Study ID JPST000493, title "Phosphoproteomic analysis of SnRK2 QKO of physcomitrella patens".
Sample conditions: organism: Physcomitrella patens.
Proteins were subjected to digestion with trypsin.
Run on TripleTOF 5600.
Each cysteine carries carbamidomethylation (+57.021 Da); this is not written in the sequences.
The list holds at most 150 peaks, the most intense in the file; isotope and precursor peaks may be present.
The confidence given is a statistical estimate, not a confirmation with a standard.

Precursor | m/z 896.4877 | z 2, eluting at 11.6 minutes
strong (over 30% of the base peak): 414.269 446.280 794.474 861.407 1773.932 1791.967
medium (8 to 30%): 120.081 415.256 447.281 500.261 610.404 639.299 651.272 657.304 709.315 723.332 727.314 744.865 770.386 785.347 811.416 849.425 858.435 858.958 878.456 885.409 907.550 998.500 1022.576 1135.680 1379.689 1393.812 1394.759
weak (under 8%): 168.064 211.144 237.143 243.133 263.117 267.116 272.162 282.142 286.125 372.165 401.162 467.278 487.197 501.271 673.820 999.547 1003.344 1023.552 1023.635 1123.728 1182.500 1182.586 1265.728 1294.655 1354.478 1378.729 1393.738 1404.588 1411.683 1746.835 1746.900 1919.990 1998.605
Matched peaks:
414.269	y4
610.404	y6
794.474	y8
907.550	y9
1022.576	y10
1135.680	y11
1393.738	y13
657.304	b6
770.386	b7
885.409	b8
998.500	b9
1182.586	b11
1378.729	b13
639.299	b6-H2O
1791.967	precursor
282.142	internal PSP
487.197	internal EEID
Best candidate: DGLLEEIDLPSPVPLGK (confidence 90%)
Mods: none; Molecular formula: C81H134N18O27; Precursor mass error: -3.2 ppm; Explained intensity: 38%; Precursor neutral mass: 1790.961 Da; Order taken from the database: D1-L4, P10-S11, P12-V13, P14-K17